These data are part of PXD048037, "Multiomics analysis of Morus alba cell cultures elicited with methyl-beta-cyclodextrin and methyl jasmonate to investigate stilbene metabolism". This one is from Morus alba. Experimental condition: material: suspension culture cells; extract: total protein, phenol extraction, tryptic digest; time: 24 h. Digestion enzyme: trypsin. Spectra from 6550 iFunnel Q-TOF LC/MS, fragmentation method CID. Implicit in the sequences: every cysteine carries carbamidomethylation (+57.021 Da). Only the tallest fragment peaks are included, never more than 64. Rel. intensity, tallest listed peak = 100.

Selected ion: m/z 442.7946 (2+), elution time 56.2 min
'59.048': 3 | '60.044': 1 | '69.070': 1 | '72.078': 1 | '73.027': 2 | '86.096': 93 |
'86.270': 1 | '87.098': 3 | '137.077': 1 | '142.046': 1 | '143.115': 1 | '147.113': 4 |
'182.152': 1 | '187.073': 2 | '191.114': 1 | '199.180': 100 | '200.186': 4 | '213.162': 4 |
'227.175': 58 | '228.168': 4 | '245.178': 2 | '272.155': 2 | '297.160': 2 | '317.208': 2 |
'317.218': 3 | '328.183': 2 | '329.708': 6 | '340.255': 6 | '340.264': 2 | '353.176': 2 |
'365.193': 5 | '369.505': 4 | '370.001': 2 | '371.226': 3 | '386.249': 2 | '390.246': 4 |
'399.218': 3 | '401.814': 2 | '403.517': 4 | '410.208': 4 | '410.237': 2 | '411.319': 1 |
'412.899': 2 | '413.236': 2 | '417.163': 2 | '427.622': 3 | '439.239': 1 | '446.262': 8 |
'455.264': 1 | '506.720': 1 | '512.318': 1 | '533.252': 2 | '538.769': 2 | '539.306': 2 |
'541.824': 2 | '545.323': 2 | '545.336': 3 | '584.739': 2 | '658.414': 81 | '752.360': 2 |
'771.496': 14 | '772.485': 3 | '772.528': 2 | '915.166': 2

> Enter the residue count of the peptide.
It contains 8 residues.

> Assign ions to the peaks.
147.113 = y1, 317.218 = y3, 446.262 = y4, 545.323 = y5, 658.414 = y6, 329.708 = y6(2+), 771.496 = y7, 386.249 = y7(2+), 227.175 = b2, 340.264 = b3, 199.180 = a2, 187.073 = internal-EG, 72.078 = imm. V, 86.096 = imm. L/I, 87.098 = imm. L/I M+1

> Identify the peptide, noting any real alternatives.
1) IILVEGLK | 0.95

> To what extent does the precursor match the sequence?
Calculation gives m/z 442.7944, hence an error of +0.4 ppm.

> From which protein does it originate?
Kynurenine formamidase (L484_027457, W9S644, Morus notabilis), residues 262 to 269.

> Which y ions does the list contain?
y1, y3, y4, y5, y6 and y7.